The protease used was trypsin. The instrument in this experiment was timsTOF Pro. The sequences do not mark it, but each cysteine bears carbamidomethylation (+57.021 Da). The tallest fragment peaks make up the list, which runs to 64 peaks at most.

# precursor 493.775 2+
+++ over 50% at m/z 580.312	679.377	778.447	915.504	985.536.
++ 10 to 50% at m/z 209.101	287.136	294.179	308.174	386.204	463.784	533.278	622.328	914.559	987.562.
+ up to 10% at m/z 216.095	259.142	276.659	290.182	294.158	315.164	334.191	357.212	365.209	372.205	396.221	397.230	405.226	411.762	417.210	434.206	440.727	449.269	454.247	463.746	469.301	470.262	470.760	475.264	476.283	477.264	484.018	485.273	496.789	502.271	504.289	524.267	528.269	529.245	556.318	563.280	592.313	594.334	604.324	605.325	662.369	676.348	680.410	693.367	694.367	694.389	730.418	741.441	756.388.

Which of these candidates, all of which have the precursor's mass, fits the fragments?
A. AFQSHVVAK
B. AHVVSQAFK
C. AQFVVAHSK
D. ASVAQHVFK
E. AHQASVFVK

Result: B, AHVVSQAFK.

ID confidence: 99%
Marked peaks: y(7) = 778.447, y(8) = 915.504, y(6) = 679.377, y(5) = 580.312, b(6) = 622.328, y(2) = 294.179, b(3) = 308.174, b(2) = 209.101, int(SQA) = 287.136, int(VSQA) = 386.204, b(7) = 693.367, int(SQ) = 216.095, int(VSQ) = 315.164, int(SQAF) = 434.206, y(5)-NH3 = 563.280, a(6) = 594.334, y(4)-H2O = 475.264, b(6)-H2O = 604.324, b(7)-NH3 = 676.348